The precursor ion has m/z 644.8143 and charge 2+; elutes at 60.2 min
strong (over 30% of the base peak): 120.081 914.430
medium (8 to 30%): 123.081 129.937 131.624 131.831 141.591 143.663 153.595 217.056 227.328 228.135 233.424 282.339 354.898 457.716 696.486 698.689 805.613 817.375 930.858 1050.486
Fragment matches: [(817.375, "y7+"), (914.430, "y8+ +P"), (457.716, "y8++"), (228.135, "b3+ +AGV"), (120.081, "immonium F")]
Top hit: AGVFPFGSESYK (confidence 90%)
Molecular formula: C61H85N13O18; Intensity explained: 39%; Source protein: Ubiquitin carboxyl-terminal hydrolase, putative (PBANKA_0210600, A0A509AEF7); Organism: Plasmodium berghei; Precursor neutral mass: 1287.614 Da

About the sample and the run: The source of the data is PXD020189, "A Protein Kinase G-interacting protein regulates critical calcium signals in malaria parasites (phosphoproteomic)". The biological source of the sample is Plasmodium berghei ANKA. The sample: strain: ANKA. Proteins were cut into peptides with trypsin. Mass spectrometer: Orbitrap Fusion Lumos.